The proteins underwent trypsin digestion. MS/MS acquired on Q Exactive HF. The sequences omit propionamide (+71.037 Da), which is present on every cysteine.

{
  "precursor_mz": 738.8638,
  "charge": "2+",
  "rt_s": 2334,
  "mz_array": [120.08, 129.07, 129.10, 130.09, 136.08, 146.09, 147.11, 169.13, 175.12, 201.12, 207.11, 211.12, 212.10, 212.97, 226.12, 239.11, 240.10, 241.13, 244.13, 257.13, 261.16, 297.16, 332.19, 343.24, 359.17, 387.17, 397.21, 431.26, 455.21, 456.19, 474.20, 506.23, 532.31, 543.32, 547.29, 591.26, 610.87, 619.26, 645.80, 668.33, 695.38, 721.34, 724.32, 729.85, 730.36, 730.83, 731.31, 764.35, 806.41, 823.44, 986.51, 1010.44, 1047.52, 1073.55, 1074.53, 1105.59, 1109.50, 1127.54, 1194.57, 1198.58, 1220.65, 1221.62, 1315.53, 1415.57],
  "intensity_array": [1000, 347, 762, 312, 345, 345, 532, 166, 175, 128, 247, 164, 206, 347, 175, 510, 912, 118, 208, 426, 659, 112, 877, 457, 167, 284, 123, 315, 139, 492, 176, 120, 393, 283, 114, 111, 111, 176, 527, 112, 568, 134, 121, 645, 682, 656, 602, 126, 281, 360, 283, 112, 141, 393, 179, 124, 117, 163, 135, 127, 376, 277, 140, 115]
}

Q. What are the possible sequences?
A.
- QQFSYQYTVANK (fairly high)

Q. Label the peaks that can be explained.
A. immonium F = 120.08, y1-H2O = 129.10, y1-NH3 = 130.09, immonium Y = 136.08, y1 = 147.11, TV internal = 201.12, b2-H2O = 239.11, b2-NH3 = 240.10, y2-NH3 = 244.13, b2 = 257.13, y2 = 261.16, y3 = 332.19, b3-NH3 = 387.17, y4 = 431.26, b4-NH3 = 474.20, y5 = 532.31, y6 = 695.38, parent-H2O²⁺ = 729.85, parent-NH3²⁺ = 730.36, b6-H2O = 764.35, y7-NH3 = 806.41, y7 = 823.44, y8 = 986.51, y9 = 1073.55, b9-H2O = 1127.54, b10-H2O = 1198.58

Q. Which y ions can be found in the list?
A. y1, y2, y3, y4, y5, y6, y7, y8 and y9.